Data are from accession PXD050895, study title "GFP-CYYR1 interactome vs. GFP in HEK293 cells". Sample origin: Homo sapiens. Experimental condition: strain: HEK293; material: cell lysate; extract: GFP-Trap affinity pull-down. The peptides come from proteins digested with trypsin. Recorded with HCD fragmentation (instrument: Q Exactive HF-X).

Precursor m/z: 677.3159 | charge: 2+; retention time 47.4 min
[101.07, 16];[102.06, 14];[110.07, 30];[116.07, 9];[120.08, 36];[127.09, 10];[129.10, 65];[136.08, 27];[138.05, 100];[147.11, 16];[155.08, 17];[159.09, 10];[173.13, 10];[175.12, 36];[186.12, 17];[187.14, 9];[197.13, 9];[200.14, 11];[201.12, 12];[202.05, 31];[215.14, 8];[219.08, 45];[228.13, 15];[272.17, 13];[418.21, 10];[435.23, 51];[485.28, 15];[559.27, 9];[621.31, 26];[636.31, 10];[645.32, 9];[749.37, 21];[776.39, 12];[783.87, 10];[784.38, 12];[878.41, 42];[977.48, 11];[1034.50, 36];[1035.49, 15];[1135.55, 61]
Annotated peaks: 175.12 [y1 +R], 435.23 [y3 +PY], 621.31 [y4 +W], 749.37 [y5 +Q], 878.41 [y6 +E], 977.48 [y7 +V], 1034.50 [y8 +G], 1135.55 [y9 +T], 219.08 [b2 +AM[Oxidation]], 418.21 [y3-17], 559.27 [y9-18(2+)], 155.08 [b2-64], 645.32 [p-64(2+)], 101.07 [imm(Q)], 102.06 [imm(E)], 136.08 [imm(Y)], 159.09 [imm(W)]
Match: AM[Oxidation]TGVEQWPYR
Probability correct: 99%
Modified residues: oxidation on M2
Elemental formula: C60H88N16O18S
Precursor neutral mass: 1352.617 Da
Order taken from the database: A1-M2, P9-Y10